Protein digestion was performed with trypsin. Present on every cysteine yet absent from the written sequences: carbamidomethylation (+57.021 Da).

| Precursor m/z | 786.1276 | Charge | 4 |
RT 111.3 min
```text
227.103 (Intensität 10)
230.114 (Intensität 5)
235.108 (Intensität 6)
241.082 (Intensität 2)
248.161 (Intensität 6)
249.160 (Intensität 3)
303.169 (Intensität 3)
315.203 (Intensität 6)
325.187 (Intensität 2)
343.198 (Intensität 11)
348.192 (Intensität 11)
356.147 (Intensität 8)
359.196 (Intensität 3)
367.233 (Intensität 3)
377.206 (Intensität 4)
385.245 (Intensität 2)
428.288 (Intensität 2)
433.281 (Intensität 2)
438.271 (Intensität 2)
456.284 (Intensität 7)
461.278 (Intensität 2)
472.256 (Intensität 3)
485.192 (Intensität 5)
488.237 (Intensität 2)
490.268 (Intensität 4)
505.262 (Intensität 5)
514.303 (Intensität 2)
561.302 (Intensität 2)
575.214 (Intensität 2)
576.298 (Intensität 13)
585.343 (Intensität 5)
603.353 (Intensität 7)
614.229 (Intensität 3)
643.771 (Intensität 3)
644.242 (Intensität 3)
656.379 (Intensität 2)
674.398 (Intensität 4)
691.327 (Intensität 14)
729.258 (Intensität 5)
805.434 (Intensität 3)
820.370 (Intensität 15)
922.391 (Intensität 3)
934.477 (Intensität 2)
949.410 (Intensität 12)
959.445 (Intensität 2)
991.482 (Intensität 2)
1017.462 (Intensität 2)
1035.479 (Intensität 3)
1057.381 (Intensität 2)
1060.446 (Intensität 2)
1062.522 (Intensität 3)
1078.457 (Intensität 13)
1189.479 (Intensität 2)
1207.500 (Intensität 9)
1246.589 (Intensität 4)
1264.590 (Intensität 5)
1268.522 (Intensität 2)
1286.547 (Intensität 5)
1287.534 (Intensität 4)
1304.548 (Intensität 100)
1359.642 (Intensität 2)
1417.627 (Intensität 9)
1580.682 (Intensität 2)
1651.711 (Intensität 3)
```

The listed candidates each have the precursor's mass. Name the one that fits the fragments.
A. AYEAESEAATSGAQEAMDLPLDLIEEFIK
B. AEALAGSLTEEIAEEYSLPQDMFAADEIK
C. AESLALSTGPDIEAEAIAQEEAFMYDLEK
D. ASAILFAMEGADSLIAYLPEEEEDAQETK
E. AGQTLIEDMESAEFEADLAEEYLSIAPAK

The peptide is ASAILFAMEGADSLIAYLPEEEEDAQETK (D).

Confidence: confident
Identified fragments:
1304.548: y11
820.370: y7
691.327: y6
576.298: y5
1078.457: y9
949.410: y8
348.192: int(IAY)
343.198: b4
227.103: int(PE)
1207.500: y10
1417.627: y12
356.147: int(PEE)
603.353: b6
456.284: b5
315.203: a4
235.108: int(AY)
248.161: y2
230.114: b3
485.192: int(PEEE)
1286.547: y11-H2O
1264.590: b13
505.262: y4
729.258: int(PEEEED)
585.343: b6-H2O
674.398: b7
1246.589: b13-H2O
1287.534: y11-NH3
377.206: y3
805.434: b8
1651.711: y14
359.196: y3-H2O
643.771: y11-H2O++
614.229: int(PEEEE)
1062.522: b11
1189.479: y10-H2O
385.245: int(SAIL)
461.278: int(LIAY)
1060.446: y9-H2O
991.482: b10
934.477: b9
656.379: b7-H2O
428.288: a5
1359.642: b14-H2O
325.187: b4-H2O
488.237: y4-NH3
1580.682: y13
438.271: b5-H2O